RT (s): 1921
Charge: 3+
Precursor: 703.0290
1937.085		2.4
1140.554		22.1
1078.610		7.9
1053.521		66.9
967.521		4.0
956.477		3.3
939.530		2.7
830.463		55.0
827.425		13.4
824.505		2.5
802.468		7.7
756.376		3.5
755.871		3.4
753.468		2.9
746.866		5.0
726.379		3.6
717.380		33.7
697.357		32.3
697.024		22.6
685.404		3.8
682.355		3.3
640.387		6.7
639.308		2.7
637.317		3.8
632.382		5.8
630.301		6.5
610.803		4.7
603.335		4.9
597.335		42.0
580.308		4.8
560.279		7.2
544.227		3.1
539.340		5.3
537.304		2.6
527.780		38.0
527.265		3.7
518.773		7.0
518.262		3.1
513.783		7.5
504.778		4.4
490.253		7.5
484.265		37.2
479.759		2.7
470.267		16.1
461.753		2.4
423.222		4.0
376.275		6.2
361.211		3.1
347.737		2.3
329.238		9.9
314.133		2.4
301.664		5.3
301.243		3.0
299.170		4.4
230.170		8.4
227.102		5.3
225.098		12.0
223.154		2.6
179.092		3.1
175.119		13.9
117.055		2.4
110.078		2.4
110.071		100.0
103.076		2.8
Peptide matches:
* (+229.16)-MEINLHSPETEPPVER (prob. 99%)
Modified residues: a TMT 6/10/11-plex tag on the N-terminus; Formula: C88[13C]4H148N23[15N]O30S; Theoretical neutral mass: 2106.0618 Da; Precursor mass error: +1.6 ppm; Intensity explained: 81%; Backbone bonds with an ion: 12 of 15; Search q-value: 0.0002; Source protein: Uncharacterized protein (DQK91_07170, A0A6P1ZM83); Location: 1-16; Organism: Oceanidesulfovibrio marinus
Assigned peaks: [(110.071, "H immonium"), (175.119, "y1"), (225.098, "internal HS"), (227.102, "internal PE"), (230.170, "cleaved tag"), (299.170, "y5 2+"), (314.133, "internal SPE"), (361.211, "b1"), (423.222, "internal EPPV"), (484.265, "b6 2+"), (490.253, "b2"), (518.262, "y9-H2O 2+"), (518.773, "b7-H2O 2+"), (527.265, "y9 2+"), (527.780, "b7 2+"), (580.308, "y5-NH3"), (597.335, "y5"), (603.335, "b3"), (630.301, "y11-H2O 2+"), (639.308, "y11 2+"), (697.024, "p-H2O 3+"), (697.357, "p-NH3 3+"), (717.380, "b4"), (726.379, "y6"), (746.866, "b11-H2O 2+"), (755.871, "b11 2+"), (756.376, "b11 2+ isotope"), (802.468, "a5"), (827.425, "y7"), (830.463, "b5"), (939.530, "a6"), (956.477, "y8"), (967.521, "b6"), (1053.521, "y9"), (1140.554, "y10")]

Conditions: The sample was prepared from Oceanidesulfovibrio marinus. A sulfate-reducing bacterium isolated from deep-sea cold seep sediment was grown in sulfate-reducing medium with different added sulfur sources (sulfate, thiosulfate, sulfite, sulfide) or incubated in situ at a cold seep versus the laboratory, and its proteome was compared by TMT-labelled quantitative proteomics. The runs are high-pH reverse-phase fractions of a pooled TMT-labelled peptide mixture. Sample conditions: run type: fraction series; strain: CS1; material: cells. Digestion enzyme: trypsin. For these measurements the instrument was Q Exactive Plus and fragmentation was done by HCD.